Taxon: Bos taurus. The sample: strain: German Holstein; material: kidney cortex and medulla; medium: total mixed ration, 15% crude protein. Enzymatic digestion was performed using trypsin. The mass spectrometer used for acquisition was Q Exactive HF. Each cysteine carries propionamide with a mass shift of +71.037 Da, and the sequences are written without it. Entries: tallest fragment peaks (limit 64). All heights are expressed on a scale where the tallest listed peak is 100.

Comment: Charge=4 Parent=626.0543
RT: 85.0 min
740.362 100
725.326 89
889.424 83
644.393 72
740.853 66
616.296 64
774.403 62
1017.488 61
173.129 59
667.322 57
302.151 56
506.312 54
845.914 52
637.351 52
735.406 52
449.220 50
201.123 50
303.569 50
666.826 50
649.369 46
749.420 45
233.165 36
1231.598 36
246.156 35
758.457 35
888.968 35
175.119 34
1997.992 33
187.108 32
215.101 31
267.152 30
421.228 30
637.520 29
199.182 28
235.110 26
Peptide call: PGFFFEPTVFTDVQDHMFIAR
Confidence: firm, 99%
Modifications: none | Formula: C119H165N27O31S | Mass error: -0.2 ppm | Explained intensity: 63% | Organism: Bos taurus | Measured neutral mass: 2500.188 Da | Residues the ladder does not order: P1-F3, F5-E6, P7-V9, D12-V13, F18-I19
Fragment annotation: 175.119: y1, 246.156: y2, 506.312: y4, 637.351: y5, 774.403: y6, 889.424: y7, 1017.488: y8, 1231.598: y10, 616.296: y10^2+, 666.826: y11^2+, 740.362: y12^2+, 302.151: b3, 449.220: b4, 725.326: b6, 421.228: a4, 173.129: internal TV-28, 187.108: internal DV-28, 201.123: internal TV, 215.101: internal DV, 667.322: y11^2+ M+1